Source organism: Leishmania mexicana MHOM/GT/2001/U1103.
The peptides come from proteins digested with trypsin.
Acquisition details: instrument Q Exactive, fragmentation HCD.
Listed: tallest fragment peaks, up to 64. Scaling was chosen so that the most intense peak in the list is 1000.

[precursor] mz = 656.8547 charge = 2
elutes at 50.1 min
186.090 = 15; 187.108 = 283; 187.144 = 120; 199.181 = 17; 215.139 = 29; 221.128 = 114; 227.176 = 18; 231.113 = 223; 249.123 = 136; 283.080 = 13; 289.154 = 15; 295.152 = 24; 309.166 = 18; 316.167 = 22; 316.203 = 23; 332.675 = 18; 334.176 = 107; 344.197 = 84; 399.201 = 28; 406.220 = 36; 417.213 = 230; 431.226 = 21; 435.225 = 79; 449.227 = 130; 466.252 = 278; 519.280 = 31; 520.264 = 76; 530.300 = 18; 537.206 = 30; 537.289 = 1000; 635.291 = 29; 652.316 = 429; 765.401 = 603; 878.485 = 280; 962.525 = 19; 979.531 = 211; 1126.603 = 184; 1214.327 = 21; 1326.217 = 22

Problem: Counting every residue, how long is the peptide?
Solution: The peptide is 12 residues long.

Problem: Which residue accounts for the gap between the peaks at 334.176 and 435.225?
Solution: The gap comes to 101.049. The residue that fits is threonine (T), residue mass 101.048.

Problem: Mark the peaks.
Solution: 187.108 [b2] | 187.144 [internal TI-CO] | 199.181 [internal II-CO] | 215.139 [internal TI] | 221.128 [internal FT-CO] | 227.176 [internal II] | 231.113 [internal FT-H2O] | 249.123 [internal FT] | 295.152 [y2-NH3] | 316.167 [b3-H2O] | 334.176 [b3] | 417.213 [b4-H2O] | 435.225 [b4] | 449.227 [y4-NH3] | 466.252 [y4] | 520.264 [y5-NH3] | 530.300 [b5-H2O] | 537.289 [y5] | 635.291 [y6-NH3] | 652.316 [y6] | 765.401 [y7] | 878.485 [y8] | 979.531 [y9] | 1126.603 [y10]

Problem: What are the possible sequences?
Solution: {"SVFTIIDAPGHR": "confident, 99%"}

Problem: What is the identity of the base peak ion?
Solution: That peak, m/z 537.289, is y5: the last 5 residues (APGHR), charge 1+.